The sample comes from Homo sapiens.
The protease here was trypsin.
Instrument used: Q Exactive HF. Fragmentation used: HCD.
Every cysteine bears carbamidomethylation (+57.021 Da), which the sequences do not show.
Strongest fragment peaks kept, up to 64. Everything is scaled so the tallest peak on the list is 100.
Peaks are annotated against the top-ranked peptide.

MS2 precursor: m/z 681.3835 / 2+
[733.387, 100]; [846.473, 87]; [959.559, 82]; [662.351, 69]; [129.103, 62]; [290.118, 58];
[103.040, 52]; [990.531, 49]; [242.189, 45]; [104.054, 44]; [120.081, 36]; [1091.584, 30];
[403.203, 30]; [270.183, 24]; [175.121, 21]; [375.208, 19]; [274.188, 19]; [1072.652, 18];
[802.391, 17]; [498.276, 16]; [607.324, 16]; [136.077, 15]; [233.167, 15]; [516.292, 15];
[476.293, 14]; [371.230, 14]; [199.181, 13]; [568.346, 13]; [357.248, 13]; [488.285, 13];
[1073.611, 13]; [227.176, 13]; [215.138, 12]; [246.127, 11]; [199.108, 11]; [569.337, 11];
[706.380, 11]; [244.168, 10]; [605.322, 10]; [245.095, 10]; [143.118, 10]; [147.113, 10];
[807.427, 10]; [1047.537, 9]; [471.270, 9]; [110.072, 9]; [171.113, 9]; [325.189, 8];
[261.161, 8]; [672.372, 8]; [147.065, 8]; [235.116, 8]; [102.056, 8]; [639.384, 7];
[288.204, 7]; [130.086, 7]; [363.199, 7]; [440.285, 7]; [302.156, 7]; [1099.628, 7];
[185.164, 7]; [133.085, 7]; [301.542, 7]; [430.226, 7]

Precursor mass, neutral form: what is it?
1360.752 Da, from (m/z − 1.00728) × 2.

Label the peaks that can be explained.
y1 +R at 175.121; y3 +TS at 363.199; y5 +EI at 605.322; y6 +G at 662.351; y7 +A at 733.387; y8 +L at 846.473; y9 +L at 959.559; y10 +I at 1072.652; b3 +TGM at 290.118; b4 +I at 403.203; b5 +L at 516.292; b5-H2O at 498.276; a4 at 375.208; precursor-H2O++ at 672.372; int(IL-CO) at 199.181; int(IT) at 215.138; int(IL) at 227.176; int(GMI) at 302.156; E immonium at 102.056; M immonium at 104.054

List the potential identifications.
TGMILLAGEITSR - secure, 99%

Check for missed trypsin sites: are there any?
None present.